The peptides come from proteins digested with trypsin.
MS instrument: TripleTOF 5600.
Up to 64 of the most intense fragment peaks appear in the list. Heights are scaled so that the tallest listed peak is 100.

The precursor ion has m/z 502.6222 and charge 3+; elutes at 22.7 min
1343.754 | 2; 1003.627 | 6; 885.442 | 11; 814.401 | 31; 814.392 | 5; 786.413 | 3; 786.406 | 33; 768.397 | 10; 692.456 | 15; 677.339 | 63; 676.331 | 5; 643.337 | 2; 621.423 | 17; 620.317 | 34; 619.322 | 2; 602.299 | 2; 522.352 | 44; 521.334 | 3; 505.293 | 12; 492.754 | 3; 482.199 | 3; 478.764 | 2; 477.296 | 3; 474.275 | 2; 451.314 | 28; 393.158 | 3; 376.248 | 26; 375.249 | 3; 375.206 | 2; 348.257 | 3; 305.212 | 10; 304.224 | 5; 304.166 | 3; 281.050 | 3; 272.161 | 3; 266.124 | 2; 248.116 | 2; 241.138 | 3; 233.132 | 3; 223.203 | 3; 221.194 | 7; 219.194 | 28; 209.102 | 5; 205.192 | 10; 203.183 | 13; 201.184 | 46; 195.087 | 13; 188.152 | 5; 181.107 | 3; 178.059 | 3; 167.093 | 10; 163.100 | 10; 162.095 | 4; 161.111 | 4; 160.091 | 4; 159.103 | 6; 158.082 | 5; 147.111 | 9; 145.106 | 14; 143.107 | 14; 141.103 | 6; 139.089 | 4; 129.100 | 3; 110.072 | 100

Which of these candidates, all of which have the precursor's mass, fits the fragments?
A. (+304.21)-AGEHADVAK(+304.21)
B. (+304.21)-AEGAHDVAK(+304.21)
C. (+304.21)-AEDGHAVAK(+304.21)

C = (+304.21)-AEDGHAVAK(+304.21). b and y ion matches: 6 for A, 7 for B and 11 for C.

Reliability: high, 99%
Assigned peaks: [(110.072, "Imm-H"), (167.093, "internal GH-CO"), (181.107, "internal HA-CO"), (195.087, "internal GH"), (209.102, "internal HA"), (266.124, "internal GHA"), (305.212, "tag ion"), (348.257, "a1"), (376.248, "b1"), (451.314, "y1"), (477.296, "a2"), (492.754, "b7 2+"), (505.293, "b2"), (522.352, "y2"), (602.299, "b3-H2O"), (620.317, "b3"), (621.423, "y3"), (677.339, "b4"), (692.456, "y4"), (786.406, "a5"), (814.401, "b5"), (885.442, "b6")]